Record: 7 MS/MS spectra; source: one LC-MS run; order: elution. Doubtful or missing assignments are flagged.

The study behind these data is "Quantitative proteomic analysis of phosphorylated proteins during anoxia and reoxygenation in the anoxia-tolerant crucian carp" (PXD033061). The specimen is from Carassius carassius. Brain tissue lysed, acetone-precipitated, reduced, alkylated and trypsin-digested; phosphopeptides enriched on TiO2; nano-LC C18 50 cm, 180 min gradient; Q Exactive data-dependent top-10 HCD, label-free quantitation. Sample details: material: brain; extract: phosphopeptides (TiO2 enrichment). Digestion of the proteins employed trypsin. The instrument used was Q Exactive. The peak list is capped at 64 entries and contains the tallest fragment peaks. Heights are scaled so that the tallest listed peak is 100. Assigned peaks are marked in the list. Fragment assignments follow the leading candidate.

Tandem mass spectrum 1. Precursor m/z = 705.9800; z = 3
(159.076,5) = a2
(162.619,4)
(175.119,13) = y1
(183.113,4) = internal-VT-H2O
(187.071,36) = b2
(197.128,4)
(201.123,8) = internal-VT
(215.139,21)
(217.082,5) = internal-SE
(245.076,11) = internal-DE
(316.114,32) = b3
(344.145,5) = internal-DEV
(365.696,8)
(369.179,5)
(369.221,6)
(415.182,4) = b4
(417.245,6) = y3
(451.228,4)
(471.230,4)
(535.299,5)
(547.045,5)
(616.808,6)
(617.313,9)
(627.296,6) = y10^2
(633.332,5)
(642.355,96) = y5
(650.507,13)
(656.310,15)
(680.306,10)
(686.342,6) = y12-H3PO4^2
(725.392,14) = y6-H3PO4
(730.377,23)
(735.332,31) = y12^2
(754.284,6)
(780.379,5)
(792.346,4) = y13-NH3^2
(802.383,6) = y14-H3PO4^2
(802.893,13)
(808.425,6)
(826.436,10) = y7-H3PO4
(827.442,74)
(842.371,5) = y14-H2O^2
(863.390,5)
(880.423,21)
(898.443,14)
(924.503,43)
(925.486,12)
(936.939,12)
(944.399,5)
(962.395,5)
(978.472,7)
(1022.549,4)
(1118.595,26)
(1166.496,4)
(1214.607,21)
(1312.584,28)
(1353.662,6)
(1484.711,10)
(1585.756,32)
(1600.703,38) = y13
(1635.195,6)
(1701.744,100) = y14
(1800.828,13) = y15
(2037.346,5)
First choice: ADEVTMSESNKTT(ph)PQLER 0.95
Calculated mass: 2114.9191 Da; Error: -0.5 ppm; Backbone bonds with an ion: 9 of 17; Measured neutral mass: 2114.918 Da

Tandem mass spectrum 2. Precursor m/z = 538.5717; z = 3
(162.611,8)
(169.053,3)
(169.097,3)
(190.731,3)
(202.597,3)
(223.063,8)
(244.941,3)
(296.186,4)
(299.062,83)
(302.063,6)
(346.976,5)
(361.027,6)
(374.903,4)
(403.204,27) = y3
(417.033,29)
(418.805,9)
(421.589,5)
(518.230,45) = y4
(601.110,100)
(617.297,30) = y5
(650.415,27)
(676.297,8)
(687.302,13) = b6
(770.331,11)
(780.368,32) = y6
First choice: DDKAWAM(ox)YVDNNR 0.90
Calculated mass: 1612.6940 Da; Error: -0.5 ppm; Backbone bonds with an ion: 5 of 12; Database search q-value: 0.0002; Measured neutral mass: 1612.693 Da

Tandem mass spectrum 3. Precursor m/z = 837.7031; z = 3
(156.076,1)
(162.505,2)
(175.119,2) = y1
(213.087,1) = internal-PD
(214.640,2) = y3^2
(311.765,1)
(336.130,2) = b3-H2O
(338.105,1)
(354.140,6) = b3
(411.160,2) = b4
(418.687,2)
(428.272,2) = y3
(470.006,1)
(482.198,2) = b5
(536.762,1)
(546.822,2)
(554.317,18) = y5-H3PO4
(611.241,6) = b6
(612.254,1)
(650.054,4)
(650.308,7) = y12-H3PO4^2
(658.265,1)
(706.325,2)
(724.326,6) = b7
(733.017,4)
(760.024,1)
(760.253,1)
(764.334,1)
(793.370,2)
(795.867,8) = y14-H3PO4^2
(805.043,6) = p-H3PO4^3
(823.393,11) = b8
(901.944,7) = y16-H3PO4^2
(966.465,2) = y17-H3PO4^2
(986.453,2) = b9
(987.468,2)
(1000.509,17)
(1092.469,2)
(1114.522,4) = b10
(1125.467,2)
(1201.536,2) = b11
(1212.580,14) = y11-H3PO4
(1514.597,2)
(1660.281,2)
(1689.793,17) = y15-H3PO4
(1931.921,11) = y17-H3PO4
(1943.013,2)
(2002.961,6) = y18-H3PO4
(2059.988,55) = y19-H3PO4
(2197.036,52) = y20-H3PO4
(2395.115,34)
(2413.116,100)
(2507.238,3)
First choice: TDHGAEIVYQSPDISMDGS(ph)PRR 0.98
Calculated mass: 2510.0897 Da; Error: -0.9 ppm; Backbone bonds with an ion: 11 of 21; Measured neutral mass: 2510.087 Da

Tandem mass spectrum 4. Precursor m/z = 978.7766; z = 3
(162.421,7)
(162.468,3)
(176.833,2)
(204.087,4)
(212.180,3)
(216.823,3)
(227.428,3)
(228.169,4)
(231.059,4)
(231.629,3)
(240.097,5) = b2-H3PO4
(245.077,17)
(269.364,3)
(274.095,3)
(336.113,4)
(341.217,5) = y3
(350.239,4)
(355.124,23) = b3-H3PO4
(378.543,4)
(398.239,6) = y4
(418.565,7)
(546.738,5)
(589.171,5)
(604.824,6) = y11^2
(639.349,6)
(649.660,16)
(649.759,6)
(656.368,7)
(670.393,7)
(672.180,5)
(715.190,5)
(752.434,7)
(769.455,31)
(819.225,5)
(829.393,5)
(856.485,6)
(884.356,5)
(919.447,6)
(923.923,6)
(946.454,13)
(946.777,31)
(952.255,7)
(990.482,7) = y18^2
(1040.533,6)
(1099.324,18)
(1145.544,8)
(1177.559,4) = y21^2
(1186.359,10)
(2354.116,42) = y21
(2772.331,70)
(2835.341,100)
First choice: (ac)-S(ph)QDKPNYPIM(ox)GENNPLHNSVYGPPK 0.90
Calculated mass: 2933.3055 Da; Error: +0.8 ppm; Backbone bonds with an ion: 5 of 24; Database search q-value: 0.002; Measured neutral mass: 2933.308 Da
Another precursor seems to contribute: VKNNSLLSFGGDDDDDED/2 at m/z 977.91, with b2 228.169, b6 656.368, b7 769.455, b8 856.485, y10 1099.324, y11 1186.359

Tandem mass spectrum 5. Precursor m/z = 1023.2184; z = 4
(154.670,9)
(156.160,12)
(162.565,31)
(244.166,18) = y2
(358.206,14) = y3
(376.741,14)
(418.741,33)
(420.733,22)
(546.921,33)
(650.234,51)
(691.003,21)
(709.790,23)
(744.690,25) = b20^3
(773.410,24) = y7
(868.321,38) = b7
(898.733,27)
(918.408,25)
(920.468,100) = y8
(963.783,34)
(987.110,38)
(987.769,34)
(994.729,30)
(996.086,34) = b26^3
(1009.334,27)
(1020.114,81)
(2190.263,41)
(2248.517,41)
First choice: (ac)-M(ox)DPSQHNPPAGHQIVHVRGDS(ph)ETDLEALFNAVMNPK 0.35 / (ac)-M(ox)DPSQHNPPAGHQIVHVRGDSET(ph)DLEALFNAVMNPK 0.20
Measured neutral mass: 4088.844 Da

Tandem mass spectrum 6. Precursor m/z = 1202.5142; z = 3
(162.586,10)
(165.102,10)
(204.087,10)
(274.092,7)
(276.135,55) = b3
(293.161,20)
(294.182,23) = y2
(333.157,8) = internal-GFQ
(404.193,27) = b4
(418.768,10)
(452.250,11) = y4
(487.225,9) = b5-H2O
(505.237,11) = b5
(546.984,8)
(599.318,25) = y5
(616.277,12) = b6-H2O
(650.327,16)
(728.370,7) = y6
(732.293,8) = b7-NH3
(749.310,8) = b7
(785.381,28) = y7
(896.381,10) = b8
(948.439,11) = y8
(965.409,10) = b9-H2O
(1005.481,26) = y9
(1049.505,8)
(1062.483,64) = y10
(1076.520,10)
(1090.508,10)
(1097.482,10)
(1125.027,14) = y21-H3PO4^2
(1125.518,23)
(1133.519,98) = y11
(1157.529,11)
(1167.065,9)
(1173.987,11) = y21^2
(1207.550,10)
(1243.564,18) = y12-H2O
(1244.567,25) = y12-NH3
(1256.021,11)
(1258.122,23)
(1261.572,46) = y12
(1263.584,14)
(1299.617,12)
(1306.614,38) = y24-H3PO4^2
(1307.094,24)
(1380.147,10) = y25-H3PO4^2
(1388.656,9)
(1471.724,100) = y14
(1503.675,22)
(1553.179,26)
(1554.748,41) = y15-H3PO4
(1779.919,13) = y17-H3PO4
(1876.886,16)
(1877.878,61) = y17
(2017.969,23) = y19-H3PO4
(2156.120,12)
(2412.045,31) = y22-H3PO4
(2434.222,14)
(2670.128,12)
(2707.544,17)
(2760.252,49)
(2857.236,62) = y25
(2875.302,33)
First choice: AGFQTEDFSLYAC(cam)AS(ph)PKT(ph)PIQAGGYGEFSAFK 0.90
Calculated mass: 3604.5299 Da; Error: -2.5 ppm; Backbone bonds with an ion: 18 of 31; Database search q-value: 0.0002; Measured neutral mass: 3604.521 Da

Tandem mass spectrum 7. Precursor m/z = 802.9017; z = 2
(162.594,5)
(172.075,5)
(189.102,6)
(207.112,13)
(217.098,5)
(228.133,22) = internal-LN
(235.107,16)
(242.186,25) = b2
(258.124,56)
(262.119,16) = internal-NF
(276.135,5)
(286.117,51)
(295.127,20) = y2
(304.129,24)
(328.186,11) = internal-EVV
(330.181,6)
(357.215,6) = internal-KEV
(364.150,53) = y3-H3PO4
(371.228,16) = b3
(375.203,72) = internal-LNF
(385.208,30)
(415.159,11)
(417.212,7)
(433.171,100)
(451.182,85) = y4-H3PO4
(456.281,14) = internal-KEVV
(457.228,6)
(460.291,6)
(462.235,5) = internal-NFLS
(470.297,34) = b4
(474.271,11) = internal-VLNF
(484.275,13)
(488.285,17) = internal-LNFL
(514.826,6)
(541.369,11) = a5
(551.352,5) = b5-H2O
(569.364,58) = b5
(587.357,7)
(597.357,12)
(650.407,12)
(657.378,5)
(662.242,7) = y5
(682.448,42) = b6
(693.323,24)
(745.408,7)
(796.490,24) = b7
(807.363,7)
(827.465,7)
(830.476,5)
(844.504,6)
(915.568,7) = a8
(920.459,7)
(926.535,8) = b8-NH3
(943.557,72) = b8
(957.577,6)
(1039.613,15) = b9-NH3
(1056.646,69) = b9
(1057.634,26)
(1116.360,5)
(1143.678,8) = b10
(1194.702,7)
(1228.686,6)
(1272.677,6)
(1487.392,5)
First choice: LKEVVLNFLSS(ph)FE 0.98
Calculated mass: 1603.7899 Da; Error: -0.6 ppm; Backbone bonds with an ion: 10 of 12; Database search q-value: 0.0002; Measured neutral mass: 1603.789 Da